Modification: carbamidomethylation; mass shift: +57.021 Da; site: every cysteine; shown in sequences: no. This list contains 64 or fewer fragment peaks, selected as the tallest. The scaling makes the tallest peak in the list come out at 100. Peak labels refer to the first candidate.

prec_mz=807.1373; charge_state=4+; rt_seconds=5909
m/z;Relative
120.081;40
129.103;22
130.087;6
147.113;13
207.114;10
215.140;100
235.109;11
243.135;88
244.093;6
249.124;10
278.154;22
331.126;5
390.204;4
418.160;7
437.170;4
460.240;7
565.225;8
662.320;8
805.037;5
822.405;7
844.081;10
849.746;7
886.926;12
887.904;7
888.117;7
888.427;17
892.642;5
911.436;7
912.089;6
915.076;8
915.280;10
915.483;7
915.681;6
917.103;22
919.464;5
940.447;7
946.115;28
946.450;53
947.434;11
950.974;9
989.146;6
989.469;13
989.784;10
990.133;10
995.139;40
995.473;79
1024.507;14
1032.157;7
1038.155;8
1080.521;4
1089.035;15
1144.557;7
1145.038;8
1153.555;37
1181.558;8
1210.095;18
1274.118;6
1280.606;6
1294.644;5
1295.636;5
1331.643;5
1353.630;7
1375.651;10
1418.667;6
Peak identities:
y1 +K 147.113
y2 +M 278.154
y6 662.320
y8 +RT 919.464
y8²⁺ 460.240
y10 +FD 1181.558
y11 +L 1294.644
y14²⁺ +AFM 822.405
y15²⁺ +E 886.926
y16²⁺ +K 950.974
y17²⁺ +F 1024.507
y18²⁺ +E 1089.035
y19²⁺ +E 1153.555
y20²⁺ +I 1210.095
y21²⁺ +Q 1274.118
y21³⁺ 849.746
y22²⁺ +D 1331.643
y23³⁺ +S 917.103
y24²⁺ +S 1418.667
y24³⁺ 946.115
y25³⁺ +F 995.139
y26³⁺ +E 1038.155
b2 +IE 243.135
b3 +F 390.204
b24³⁺ 940.447
y1-H2O 129.103
y1-NH3 130.087
y18-NH3²⁺ 1080.521
y19-H2O²⁺ 1144.557
b19-H2O²⁺ 1145.038
a2 215.140
internal-FS-CO 207.114
internal-FS 235.109
internal-DQ 244.093
internal-SDQ 331.126
internal-SSDQ 418.160
internal-FSSD 437.170
immonium F 120.081
y24³⁺ isotope 946.450
y25³⁺ isotope 995.473
y11 isotope 1295.636
Best candidate: IEFSSDQIEEFKEAFMLFDRTPTGEMK
P(correct): 0.99
Molecular formula: C144H217N33O47S2 | Error: +4.8 ppm | Share of listed intensity explained: 80% | Cleavages seen: 20 of 26 | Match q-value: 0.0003 | Protein: Calglandulin (MYL4, A0A6J0U2I0) | Measured neutral mass: 3224.520 Da | Residues whose order the peaks leave open: A14-M16, F18-D19, R20-T21, P22-G24

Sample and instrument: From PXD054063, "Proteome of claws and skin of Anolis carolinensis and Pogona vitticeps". Organisms in this study: Anolis carolinensis and Pogona vitticeps. The study tests whether genes linked to claws (hair keratin homologs and epidermal differentiation complex genes EDYM1 and EDCCs) are expressed as proteins in lizard claws. Claws or claw-bearing toes and skin of the green anole and bearded dragon were compared by shotgun proteomics. Sample details: material: back skin. Proteins were subjected to digestion with trypsin. Tandem mass spectra were obtained on Orbitrap Exploris 480 by means of HCD fragmentation.